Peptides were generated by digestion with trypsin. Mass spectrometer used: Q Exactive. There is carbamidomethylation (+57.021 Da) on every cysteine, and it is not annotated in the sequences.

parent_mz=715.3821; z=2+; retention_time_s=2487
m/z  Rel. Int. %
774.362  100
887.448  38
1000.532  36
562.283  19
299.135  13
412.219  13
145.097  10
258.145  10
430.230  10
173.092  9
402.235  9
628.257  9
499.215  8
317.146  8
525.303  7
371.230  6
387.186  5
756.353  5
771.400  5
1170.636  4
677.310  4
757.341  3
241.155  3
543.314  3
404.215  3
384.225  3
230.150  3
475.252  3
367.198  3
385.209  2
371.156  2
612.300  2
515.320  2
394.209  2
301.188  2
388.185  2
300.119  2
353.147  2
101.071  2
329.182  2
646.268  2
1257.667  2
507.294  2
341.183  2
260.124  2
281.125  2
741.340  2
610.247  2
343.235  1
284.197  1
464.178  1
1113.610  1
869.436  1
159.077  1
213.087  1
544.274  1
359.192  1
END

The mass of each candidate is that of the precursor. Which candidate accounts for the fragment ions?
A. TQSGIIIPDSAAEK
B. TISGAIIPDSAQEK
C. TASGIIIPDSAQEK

Answer: C, TASGIIIPDSAQEK.

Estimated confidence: firm, 99%
Interpreted peaks: 101.071 [imm Q], 145.097 [a2], 159.077 [int AS], 173.092 [b2], 213.087 [int PD], 258.145 [y2-H2O], 260.124 [b3], 284.197 [int GII], 299.135 [b4-H2O], 300.119 [int PDS], 317.146 [b4], 329.182 [int ASGI], 371.156 [int PDSA], 371.230 [int SGII], 387.186 [y3-NH3], 402.235 [a5], 404.215 [y3], 412.219 [b5-H2O], 430.230 [b5], 475.252 [y4], 499.215 [int PDSAQ], 515.320 [a6], 525.303 [b6-H2O], 543.314 [b6], 544.274 [y5-H2O], 562.283 [y5], 628.257 [int PDSAQE], 677.310 [y6], 756.353 [y7-H2O], 757.341 [y7-NH3], 774.362 [y7], 869.436 [y8-H2O], 887.448 [y8], 1000.532 [y9], 1113.610 [y10], 1170.636 [y11], 1257.667 [y12]